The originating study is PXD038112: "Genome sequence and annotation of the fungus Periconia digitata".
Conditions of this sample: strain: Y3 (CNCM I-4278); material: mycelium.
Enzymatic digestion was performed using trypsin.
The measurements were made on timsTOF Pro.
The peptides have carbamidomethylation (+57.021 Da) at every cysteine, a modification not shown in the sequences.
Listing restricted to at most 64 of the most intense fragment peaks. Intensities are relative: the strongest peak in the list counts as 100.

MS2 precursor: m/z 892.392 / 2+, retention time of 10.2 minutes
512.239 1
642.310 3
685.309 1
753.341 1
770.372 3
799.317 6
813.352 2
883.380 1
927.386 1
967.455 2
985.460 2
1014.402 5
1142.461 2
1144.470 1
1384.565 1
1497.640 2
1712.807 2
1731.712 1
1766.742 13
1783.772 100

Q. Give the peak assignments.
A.
mz,ion
512.239,y4+
799.317,y7+
1014.402,y9+
1142.461,y10+
1384.565,y12+
1497.640,y13+
813.352,y14++
642.310,b6+
770.372,b7+
985.460,b9+
753.341,b7-NH3+
967.455,b9-H2O+
883.380,precursor-H2O++
1783.772,precursor+

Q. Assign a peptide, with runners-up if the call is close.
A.
  ASQLNQQSQN[Deamidated]GDYSSR - good, 95%

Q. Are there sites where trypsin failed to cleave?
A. No, none.

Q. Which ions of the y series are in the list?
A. y4, y7, y9, y10, y12, y13 and y14.